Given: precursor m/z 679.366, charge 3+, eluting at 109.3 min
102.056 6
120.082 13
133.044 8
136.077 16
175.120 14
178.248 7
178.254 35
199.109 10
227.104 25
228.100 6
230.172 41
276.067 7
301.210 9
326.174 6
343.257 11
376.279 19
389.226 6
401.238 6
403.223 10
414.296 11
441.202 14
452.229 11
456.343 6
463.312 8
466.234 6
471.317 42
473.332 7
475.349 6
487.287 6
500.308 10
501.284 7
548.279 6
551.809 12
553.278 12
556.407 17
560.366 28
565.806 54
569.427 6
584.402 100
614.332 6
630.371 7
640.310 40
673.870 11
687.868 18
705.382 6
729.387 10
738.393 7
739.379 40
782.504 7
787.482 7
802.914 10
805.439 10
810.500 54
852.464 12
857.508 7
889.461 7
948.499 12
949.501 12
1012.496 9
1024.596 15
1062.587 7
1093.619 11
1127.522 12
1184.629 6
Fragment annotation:
* 175.120 = y1
* 452.229 = y4
* 553.278 = y5
* 640.310 = y6
* 739.379 = y7
* 852.464 = y8
* 1012.496 = y9
* 1127.522 = y10
* 301.210 = b1
* 414.296 = b2
* 471.317 = b3
* 584.402 = b4
* 810.500 = b6
* 1024.596 = b8
* 1184.629 = b9
* 556.407 = a4
* 782.504 = a6
* 199.109 = int. PE-CO
* 227.104 = int. PE
* 276.067 = int. DC(+57.02)
* 326.174 = int. PEV
* 441.202 = int. PEVD
* 102.056 = immonium E
* 133.044 = immonium C(cam)
* 136.077 = immonium Y
* 230.172 = whole tag
Candidates, best first:
* (+229.16)-ALGLPEVDC(+57.02)LVSTGYGR (prob. 99%)
Chemical formula: C86[13C]4H147N22[15N]O28S | Monoisotopic mass: 2035.0611 Da | Source protein: CoA-substrate-specific enzyme activase (Dhaf_4398, B8FVK1) | Position in protein: 59-75 | Measured neutral mass: 2035.076 Da | Stretches of unproven order: P5-E6, G14-G16

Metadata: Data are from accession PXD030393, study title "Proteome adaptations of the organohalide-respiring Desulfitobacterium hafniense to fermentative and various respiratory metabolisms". Source species: Desulfitobacterium hafniense DCB-2. Recorded for this sample: strain: DCB-2; material: cells; extract: OFF-Gel peptide fraction; fraction: 02. Enzyme: trypsin. Acquisition details: instrument Orbitrap Fusion Lumos, fragmentation HCD.